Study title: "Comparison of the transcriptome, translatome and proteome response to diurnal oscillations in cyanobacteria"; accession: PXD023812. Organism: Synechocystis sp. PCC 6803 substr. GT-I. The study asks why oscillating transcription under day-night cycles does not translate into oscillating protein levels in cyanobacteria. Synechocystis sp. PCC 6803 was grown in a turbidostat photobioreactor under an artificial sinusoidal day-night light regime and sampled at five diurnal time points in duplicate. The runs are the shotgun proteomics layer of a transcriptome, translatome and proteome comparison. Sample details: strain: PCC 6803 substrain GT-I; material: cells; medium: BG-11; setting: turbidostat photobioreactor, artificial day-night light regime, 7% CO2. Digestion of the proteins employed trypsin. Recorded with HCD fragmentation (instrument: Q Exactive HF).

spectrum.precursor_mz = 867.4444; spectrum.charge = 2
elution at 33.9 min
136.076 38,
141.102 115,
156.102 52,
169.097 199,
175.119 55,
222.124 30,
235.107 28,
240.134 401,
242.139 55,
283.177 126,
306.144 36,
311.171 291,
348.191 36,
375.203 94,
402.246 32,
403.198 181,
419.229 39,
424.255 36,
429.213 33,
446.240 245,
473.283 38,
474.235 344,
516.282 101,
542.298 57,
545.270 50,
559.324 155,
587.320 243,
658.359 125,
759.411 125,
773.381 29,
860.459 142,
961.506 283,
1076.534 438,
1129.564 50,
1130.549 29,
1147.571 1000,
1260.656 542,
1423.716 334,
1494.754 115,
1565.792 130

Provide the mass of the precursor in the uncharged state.
It comes to 1732.874 Da, via (m/z − 1.00728) × 2.

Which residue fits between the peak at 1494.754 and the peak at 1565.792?
The residue matching the gap of 71.038 is alanine (A), residue mass 71.037.

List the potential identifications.
APAAYIADTTTANAQVR (near certain)

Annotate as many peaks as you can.
136.076  Imm-Y
141.102  a_2
169.097  b_2
175.119  y_1
222.124  b_3-H2O
235.107  int(AY)
240.134  b_3
283.177  a_4
306.144  int(AAY)
311.171  b_4
348.191  int(AYI)
402.246  y_3
403.198  int(PAAY)
419.229  int(AAYI)
446.240  a_5
473.283  y_4
474.235  b_5
516.282  int(PAAYI)
559.324  a_6
587.320  b_6
658.359  b_7
759.411  y_7
773.381  b_8
860.459  y_8
961.506  y_9
1076.534  b_11
1130.549  y_11-NH3
1147.571  b_12
1260.656  y_12
1423.716  y_13
1494.754  y_14
1565.792  y_15

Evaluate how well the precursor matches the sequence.
Referenced to the computed m/z of 867.4445, the error is -0.1 ppm.

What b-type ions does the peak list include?
b2, b3, b4, b5, b6, b7, b8, b11 and b12.

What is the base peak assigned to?
m/z 1147.571 represents b_12, namely the first 12 residues (APAAYIADTTTA), charge 1+.